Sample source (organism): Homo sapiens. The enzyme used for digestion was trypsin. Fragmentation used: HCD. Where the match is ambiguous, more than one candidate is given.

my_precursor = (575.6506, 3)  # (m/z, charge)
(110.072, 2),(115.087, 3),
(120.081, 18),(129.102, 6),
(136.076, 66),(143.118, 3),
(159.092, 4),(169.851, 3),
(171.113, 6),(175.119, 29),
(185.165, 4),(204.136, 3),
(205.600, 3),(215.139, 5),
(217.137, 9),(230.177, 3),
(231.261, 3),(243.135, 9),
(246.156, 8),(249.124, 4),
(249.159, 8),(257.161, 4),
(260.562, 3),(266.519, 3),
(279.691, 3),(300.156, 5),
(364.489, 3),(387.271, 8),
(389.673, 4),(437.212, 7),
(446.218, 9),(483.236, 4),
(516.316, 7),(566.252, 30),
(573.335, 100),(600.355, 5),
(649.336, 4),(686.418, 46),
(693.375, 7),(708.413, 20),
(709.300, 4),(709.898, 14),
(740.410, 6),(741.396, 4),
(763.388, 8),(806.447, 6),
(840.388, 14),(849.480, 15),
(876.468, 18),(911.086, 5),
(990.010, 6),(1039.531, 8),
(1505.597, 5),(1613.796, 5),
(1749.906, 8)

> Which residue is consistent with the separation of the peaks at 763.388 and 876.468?
Peak-to-peak difference 113.080; matches leucine or isoleucine (L/I), residue mass 113.084.

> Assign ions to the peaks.
Imm-F	120.081
Imm-Y	136.076
internal IG-CO	143.118
internal IG	171.113
y1	175.119
internal EL-CO	215.139
internal EL	243.135
a2	249.124
y2-NH3	257.161
internal LGE	300.156
y3	387.271
y4	516.316
y5	573.335
b5	649.336
y6	686.418
b7	763.388
y7	849.480
b8	876.468
b9	1039.531

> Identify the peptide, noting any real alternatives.
FEKMIGGLYLGELVR
Confidence: confident, 99%
Alternative assignments: -

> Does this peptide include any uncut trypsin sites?
1 (after K3).

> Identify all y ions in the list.
y1, y3, y4, y5, y6 and y7.

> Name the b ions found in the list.
b5, b7, b8 and b9.